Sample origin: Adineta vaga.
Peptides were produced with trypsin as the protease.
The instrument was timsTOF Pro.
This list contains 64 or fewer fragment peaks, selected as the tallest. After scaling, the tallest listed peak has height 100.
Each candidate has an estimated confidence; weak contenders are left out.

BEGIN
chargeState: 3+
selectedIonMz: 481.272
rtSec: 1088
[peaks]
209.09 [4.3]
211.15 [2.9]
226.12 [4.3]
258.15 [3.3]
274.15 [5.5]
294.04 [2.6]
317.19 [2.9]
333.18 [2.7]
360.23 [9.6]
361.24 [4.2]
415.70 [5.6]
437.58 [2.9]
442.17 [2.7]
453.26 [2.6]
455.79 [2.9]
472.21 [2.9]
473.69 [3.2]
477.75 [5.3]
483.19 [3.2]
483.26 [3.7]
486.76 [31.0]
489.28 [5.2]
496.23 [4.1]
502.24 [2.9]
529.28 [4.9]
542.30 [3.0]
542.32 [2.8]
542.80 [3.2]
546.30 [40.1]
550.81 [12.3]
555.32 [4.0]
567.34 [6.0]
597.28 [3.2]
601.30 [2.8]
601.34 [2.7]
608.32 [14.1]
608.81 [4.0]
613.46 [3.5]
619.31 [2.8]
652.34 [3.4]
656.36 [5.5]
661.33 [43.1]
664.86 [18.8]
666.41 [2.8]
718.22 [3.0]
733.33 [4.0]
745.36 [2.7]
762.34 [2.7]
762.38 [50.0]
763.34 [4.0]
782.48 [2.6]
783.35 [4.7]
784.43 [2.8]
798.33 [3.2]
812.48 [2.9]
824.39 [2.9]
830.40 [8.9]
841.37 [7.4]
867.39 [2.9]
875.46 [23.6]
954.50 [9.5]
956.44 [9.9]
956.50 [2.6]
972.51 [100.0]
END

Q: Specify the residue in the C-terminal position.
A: Arginine [R].

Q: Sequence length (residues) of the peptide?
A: The peptide is 13 residues long.

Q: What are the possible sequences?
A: LLDKPLTDGEGKR
Probability: 0.99

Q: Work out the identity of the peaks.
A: y9 (972.51), y7 (762.38), y6 (661.33), y5 (546.30), y9++ (486.76), y8 (875.46), y12++ (664.86), y11++ (608.32), y10++ (550.81), y3 (360.23), y9-H2O (954.50), y9-H2O++ (477.75), y4 (489.28), y5-NH3 (529.28), y10-NH3++ 13C (542.80), y10-NH3++ (542.30), y7-NH3 (745.36)

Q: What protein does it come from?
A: BNR repeat-containing family member (JYZ213_LOCUS12554, A0A819SHB1, Adineta steineri), residues 187 to 199; it is shared, with other genes numbering 6.

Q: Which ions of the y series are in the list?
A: y3, y4, y5, y6, y7, y8, y9, y10, y11 and y12.

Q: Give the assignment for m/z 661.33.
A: m/z 661.33 is identified as y6, representing the last 6 residues (DGEGKR), charge 1+.

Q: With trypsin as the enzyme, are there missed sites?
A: 1, namely after K12.